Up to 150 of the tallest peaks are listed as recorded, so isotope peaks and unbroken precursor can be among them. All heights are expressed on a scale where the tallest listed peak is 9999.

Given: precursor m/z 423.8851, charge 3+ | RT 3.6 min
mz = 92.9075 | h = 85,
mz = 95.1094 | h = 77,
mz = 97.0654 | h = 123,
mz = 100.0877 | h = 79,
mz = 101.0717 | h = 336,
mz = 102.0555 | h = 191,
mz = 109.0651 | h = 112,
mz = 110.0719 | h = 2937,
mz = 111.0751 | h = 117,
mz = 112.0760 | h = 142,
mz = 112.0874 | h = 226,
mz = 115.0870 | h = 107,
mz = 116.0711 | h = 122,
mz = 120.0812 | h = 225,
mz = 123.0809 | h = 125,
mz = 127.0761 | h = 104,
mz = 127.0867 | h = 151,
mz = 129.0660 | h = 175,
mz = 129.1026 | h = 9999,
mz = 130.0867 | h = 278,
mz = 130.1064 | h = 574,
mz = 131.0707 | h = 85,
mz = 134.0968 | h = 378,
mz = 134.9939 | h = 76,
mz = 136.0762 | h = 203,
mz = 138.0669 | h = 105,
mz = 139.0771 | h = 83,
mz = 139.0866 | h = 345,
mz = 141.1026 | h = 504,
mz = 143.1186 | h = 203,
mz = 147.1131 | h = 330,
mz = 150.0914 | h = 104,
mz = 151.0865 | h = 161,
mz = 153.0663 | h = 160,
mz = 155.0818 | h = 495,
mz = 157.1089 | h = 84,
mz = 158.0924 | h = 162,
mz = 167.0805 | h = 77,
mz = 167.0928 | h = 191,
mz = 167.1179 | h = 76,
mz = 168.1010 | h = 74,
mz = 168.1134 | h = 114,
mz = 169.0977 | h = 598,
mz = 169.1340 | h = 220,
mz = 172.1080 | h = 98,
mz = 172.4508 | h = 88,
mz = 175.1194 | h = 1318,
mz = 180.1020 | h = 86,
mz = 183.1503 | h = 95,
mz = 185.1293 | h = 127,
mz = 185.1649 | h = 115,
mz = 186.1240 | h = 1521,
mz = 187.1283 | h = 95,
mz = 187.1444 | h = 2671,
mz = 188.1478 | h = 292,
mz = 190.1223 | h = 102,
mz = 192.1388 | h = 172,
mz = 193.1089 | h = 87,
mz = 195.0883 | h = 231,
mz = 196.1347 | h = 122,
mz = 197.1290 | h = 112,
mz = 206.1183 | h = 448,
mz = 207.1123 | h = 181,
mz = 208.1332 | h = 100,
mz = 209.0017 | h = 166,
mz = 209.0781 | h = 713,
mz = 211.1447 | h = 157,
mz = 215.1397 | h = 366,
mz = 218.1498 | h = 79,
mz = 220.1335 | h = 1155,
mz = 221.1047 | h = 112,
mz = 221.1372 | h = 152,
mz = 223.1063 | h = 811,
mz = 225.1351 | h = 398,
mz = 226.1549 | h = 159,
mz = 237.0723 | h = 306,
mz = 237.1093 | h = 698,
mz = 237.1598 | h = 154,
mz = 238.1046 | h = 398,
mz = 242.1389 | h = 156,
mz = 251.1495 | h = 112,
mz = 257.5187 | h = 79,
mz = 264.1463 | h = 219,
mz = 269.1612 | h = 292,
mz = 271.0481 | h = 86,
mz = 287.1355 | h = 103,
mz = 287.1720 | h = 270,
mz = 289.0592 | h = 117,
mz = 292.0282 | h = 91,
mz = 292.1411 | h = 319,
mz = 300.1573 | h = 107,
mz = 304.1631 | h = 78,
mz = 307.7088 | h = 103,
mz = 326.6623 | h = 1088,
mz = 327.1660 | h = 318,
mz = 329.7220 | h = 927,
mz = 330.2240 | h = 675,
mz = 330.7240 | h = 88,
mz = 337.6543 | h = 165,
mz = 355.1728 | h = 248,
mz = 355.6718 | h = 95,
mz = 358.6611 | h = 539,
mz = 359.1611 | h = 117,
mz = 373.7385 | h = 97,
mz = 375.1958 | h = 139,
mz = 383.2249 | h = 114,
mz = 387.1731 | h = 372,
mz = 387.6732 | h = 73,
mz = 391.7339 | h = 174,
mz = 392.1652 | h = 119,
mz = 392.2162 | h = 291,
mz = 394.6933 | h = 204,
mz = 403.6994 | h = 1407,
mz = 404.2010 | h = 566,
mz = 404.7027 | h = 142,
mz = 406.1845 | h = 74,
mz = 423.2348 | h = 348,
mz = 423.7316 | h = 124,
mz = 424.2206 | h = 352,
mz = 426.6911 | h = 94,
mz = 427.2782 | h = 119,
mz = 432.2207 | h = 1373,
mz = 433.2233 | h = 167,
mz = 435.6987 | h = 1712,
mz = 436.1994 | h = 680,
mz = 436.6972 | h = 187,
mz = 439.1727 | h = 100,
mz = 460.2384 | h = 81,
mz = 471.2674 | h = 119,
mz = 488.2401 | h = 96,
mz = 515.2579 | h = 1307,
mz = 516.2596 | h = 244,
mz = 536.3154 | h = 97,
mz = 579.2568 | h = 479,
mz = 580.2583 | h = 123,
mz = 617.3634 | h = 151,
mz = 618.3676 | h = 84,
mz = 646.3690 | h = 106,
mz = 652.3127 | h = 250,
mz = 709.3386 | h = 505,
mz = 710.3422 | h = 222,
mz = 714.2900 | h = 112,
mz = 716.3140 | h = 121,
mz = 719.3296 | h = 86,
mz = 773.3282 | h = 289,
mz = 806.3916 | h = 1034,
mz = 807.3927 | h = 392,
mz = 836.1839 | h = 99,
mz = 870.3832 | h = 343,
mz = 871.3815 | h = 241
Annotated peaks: 175.1194 [y1], 304.1631 [y2], 375.1958 [y3], 432.2207 [y4], 579.2568 [y5], 716.3140 [y6], 358.6611 [y6^2], 387.1731 [y7^2], 870.3832 [y8], 435.6987 [y8^2], 186.1240 [b2], 287.1720 [b3], 157.1089 [y1-18], 158.0924 [y1-17], 287.1355 [y2-17], 515.2579 [y5-64], 652.3127 [y6-64], 326.6623 [y6-64^2], 709.3386 [y7-64], 355.1728 [y7-64^2], 806.3916 [y8-64], 403.6994 [y8-64^2], 426.6911 [y8-18^2], 168.1134 [b2-18], 169.0977 [b2-17], 269.1612 [b3-18], 383.2249 [b4-17], 536.3154 [b6-18], 292.1411 [int. PGH], 102.0555 [imm(E)], 110.0719 [imm(H)], 112.0874 [imm(R-17)], 111.0751 [imm(H)+i], 187.1283 [b2+i], 327.1660 [y6-64^2+i], 355.6718 [y7-64^2+i], 359.1611 [y6^2+i], 387.6732 [y7^2+i], 404.2010 [y8-64^2+i], 404.7027 [y8-64^2+2i], 433.2233 [y4+i], 436.1994 [y8^2+i], 436.6972 [y8^2+2i], 516.2596 [y5-64+i], 580.2583 [y5+i], 710.3422 [y7-64+i], 807.3927 [y8-64+i], 871.3815 [y8+i]
Top hit: GKTLPGHM[Oxidation]GAER
Match probability: 99%
Also possible: none
Modifications: oxidation on M8
Formula: C52H88N18O17S
Theoretical neutral mass: 1268.6296 Da
Precursor error: +3.1 ppm
Explained intensity: 41%
Bonds covered: 10 of 11
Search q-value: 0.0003
Measured neutral mass: 1268.633 Da

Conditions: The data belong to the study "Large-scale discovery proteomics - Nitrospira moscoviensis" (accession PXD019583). The sample comes from Nitrospira moscoviensis. Recorded for this sample: strain: M-1; genome: NZ_CP011801.1; material: cells; medium: NOB mineral salts medium with nitrite; setting: membrane bioreactor, steady state; extract: membrane protein fraction (DDM solubilised). Protease used: trypsin. The instrument in this experiment was Q Exactive.